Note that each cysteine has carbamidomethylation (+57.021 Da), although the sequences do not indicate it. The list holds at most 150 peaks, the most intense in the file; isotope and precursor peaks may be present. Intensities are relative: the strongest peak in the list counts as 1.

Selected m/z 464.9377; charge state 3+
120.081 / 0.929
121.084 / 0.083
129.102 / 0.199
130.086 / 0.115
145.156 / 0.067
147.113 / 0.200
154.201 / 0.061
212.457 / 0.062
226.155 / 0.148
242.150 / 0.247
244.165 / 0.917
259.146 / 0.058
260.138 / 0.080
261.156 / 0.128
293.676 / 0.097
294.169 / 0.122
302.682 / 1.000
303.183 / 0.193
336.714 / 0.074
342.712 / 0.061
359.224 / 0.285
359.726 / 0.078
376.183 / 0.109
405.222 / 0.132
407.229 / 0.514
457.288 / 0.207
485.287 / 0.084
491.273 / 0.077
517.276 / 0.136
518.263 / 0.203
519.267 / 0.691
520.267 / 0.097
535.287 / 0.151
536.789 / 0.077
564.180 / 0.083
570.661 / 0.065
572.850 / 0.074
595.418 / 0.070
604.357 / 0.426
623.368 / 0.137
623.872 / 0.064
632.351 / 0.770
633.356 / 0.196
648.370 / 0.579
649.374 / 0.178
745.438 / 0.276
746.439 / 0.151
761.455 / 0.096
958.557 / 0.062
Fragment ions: 147.113 (y1 +K) | 244.165 (y2 +P) | 407.229 (y3 +Y) | 535.287 (y4 +Q) | 648.370 (y5 +L) | 761.455 (y6 +L) | 572.850 (y9++ +RNI) | 623.368 (y10++ +T) | 405.222 (b3 +FTR) | 519.267 (b4 +N) | 260.138 (b4++) | 632.351 (b5 +I) | 745.438 (b6 +L) | 129.102 (y1-H2O) | 130.086 (y1-NH3) | 226.155 (y2-H2O) | 517.276 (y4-H2O) | 518.263 (y4-NH3) | 491.273 (a4) | 604.357 (a5) | 242.150 (internal LQ) | 120.081 (immonium F) | 121.084 (immonium F M+1) | 520.267 (b4 M+1) | 623.872 (y10++ M+1) | 633.356 (b5 M+1) | 649.374 (y5 M+1) | 746.439 (b6 M+1)
Best match: FTRNILLQYPK
Conf.: very strong, 99%
Modifications: none
Formula: C66H105N17O16
Intensity explained: 72%
Bond coverage: 10 of 10
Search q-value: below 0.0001
From protein: Saccharopine dehydrogenase-like oxidoreductase (LOC113496382, A0A7E5VSQ4)
Position in protein: 299-309

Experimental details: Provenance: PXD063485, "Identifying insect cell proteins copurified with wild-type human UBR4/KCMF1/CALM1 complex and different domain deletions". Biological source: Trichoplusia ni. The sample: strain: High Five cells; material: purified recombinant human UBR4/KCMF1/CALM1 complex with copurified insect proteins; extract: HisTrap affinity and size-exclusion purification. Protein cleavage by trypsin. Instrument and fragmentation method: Orbitrap Exploris 480, HCD.